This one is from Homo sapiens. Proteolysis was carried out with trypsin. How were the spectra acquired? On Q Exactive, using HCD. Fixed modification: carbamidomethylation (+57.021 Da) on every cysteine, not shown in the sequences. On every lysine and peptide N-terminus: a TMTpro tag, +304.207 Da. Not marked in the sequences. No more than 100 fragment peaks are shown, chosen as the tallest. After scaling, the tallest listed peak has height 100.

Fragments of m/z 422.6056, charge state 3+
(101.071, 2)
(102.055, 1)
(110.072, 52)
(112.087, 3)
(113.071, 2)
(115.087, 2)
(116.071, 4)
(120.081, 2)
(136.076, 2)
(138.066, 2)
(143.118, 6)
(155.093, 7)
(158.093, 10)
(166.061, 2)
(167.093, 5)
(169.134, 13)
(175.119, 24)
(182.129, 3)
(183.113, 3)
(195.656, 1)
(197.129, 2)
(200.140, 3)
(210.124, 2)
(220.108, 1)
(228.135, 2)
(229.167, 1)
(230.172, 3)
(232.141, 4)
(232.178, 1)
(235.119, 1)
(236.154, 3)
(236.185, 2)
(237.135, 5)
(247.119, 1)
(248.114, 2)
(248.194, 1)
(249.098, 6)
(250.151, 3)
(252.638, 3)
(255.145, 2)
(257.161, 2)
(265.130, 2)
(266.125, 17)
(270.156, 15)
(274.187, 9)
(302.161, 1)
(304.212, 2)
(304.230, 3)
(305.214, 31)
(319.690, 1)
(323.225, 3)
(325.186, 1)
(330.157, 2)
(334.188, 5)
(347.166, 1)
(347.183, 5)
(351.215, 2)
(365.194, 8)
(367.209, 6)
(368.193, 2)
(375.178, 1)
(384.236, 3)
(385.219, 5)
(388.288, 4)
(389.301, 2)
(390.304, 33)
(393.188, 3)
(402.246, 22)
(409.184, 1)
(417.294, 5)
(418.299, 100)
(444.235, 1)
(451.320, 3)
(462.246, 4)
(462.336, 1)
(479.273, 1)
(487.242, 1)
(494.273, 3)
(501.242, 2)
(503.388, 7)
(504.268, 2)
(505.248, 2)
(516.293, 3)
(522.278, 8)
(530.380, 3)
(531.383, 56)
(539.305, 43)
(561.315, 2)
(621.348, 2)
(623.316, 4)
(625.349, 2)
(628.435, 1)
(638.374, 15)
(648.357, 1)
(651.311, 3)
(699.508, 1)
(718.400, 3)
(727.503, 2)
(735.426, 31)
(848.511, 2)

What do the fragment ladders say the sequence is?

The precursor's neutral mass is 1264.795 Da, given m/z 422.6056 and charge 3+.

Starting from water plus a proton (19.018), the y series reads from the C-terminus:
y1 175.119: +156.101 = R
y2 274.187: +99.068 = V
y3 402.246: +128.059 = Q
y4 539.305: +137.059 = H
y5 638.374: +99.069 = V
y6 735.426: +97.052 = P
y7 848.511: +113.085 = L/I
Gap between the last y ion and the whole peptide (MH+): 417.29 = L/I with the terminal +304.21

The b ladder begins at 1.007 (a proton) and is read from the N-terminus:
b1 418.299: +417.292 = L/I with the terminal +304.21
b2 531.383: +113.084 = L/I
b3 628.435: +97.052 = P
b4 727.503: +99.068 = V

So the match is LIPVHQVR, and its mass works out to 1264.794 Da. The ladders do not distinguish L from I.

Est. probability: 0.99
Marked peaks: 175.12 y1 +R | 274.19 y2 +V | 402.25 y3 +Q | 539.31 y4 +H | 270.16 y4^2 | 638.37 y5 +V | 319.69 y5^2 | 735.43 y6 +P | 848.51 y7 +I | 418.30 b1 +L | 531.38 b2 +I | 628.44 b3 +P | 727.50 b4 +V | 158.09 y1-NH3 | 257.16 y2-NH3 | 384.24 y3-H2O | 385.22 y3-NH3 | 522.28 y4-NH3 | 621.35 y5-NH3 | 718.40 y6-NH3 | 390.30 a1 | 503.39 a2 | 699.51 a4 | 169.13 int PV-CO | 197.13 int PV | 200.14 int QV-CO | 228.14 int QV | 237.14 int VH | 266.13 int HQ | 334.19 int PVH | 365.19 int VHQ | 462.25 int PVHQ | 561.32 int PVHQV | 101.07 immonium Q | 110.07 immonium H | 112.09 immonium R-NH3 | 305.21 cleaved tag